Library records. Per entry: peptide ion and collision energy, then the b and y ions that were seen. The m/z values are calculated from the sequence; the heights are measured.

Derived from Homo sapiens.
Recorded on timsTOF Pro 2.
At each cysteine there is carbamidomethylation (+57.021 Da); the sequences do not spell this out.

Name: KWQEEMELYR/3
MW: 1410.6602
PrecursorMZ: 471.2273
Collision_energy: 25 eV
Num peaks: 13
338.182 364 y2
356.178 549 y5++
420.700 668 y6++
443.240 192 b3
451.266 999 y3
572.283 384 b4
580.309 476 y4
701.325 503 b5
711.349 774 y5
832.366 430 b6
840.392 503 y6
961.408 450 b7
1074.492 331 b8

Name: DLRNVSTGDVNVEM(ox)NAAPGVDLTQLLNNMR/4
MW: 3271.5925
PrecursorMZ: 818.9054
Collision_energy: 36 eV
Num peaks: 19
306.159 677 y2
385.219 755 b3
534.245 655 y4
586.289 688 b11++
598.331 488 b5
647.329 999 y5
735.890 688 y13++
760.413 344 y6
773.862 843 b14++
866.402 666 b16++
888.472 389 y7
901.921 433 b17++
958.459 455 b9
989.520 189 y8
1028.492 611 b20++
1057.527 233 b10
1142.547 533 b22++
1171.570 433 b11
1470.773 588 y13

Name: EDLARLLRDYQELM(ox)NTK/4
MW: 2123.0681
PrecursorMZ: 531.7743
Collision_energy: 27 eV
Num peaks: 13
362.203 518 y3
509.239 148 y4
541.801 503 b9++
585.299 999 b5
622.323 392 y5
623.333 355 b10++
657.311 355 y10++
687.362 518 b11++
713.853 718 y11++
751.365 555 y6
751.884 414 b12++
808.426 370 b13++
1042.487 266 y8

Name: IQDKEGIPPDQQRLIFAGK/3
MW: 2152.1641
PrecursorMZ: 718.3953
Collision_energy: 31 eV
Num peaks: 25
275.171 251 y3
357.177 211 b3
422.240 224 y4
485.272 216 b4
530.817 277 y9++
588.330 224 y10++
614.314 176 b5
636.857 242 y11++
671.336 277 b6
685.383 999 y12++
741.925 229 y13++
753.389 321 b13++
770.436 229 y14++
784.420 277 b7
804.509 189 y7
809.931 304 b14++
834.957 352 y15++
881.473 189 b8
932.568 321 y8
956.518 176 y17++
1004.037 304 b18++
1020.547 88 y18++
1093.552 57 b10
1175.653 233 y10
1369.759 106 y12

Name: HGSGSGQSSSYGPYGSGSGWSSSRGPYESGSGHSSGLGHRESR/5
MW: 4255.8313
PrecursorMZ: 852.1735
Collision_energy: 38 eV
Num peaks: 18
306.130 999 b7++
339.141 459 b4
426.173 379 b5
483.195 75 b6
546.721 539 b12++
611.253 224 b7
676.779 385 b14++
683.832 534 y13++
698.285 316 b8
712.343 758 y14++
755.859 746 y15++
785.317 293 b9
820.380 505 y16++
872.349 264 b10
950.438 534 y18++
1035.413 344 b11
1092.434 270 b12
1352.550 281 b14

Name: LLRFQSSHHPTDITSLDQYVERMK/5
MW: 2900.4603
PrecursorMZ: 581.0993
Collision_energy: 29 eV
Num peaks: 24
331.686 379 y5++
477.247 288 y7++
534.761 530 y8++
553.796 545 b9++
563.297 288 y4
591.303 787 y9++
634.819 568 y10++
652.847 371 b11++
658.404 636 b5
662.365 779 y5
685.343 999 y11++
710.360 469 b12++
741.885 530 y12++
745.436 303 b6
825.429 333 y6
832.468 235 b7
898.448 674 y15++
953.487 76 y7
969.526 439 b8
974.997 689 b17++
1068.514 515 y8
1106.585 250 b9
1181.598 416 y9
1268.630 76 y10

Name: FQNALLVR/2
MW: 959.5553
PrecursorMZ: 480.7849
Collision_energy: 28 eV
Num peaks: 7
387.271 286 y3
390.177 204 b3
461.214 305 b4
500.355 234 y4
571.393 330 y5
685.436 999 y6
813.494 167 y7

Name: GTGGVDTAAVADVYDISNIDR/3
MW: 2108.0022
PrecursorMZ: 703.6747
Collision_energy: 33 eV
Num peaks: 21
290.146 249 y2
403.230 292 y3
487.215 297 b6
498.243 458 y8++
517.273 501 y4
588.262 301 b7
604.305 576 y5
605.291 349 y10++
659.299 284 b8
717.389 493 y6
730.337 148 b9
829.405 602 b10
832.416 253 y7
900.442 288 b11
995.479 999 y8
1015.469 907 b12
1094.548 336 y9
1114.537 140 b13
1209.575 209 y10
1280.612 305 y11
1392.628 209 b15

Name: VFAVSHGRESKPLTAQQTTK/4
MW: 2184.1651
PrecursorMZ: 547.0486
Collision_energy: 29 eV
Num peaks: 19
248.160 468 y2
349.208 380 y3
445.751 547 y8++
477.267 420 y4
494.277 698 y9++
599.820 491 b11++
601.841 738 y11++
605.325 254 y5
641.341 460 b6
676.362 214 y6
698.362 174 b7
772.923 460 y14++
777.410 404 y7
790.931 341 b15++
841.453 278 y15++
884.969 999 y16++
890.494 373 y8
934.503 317 y17++
987.547 420 y9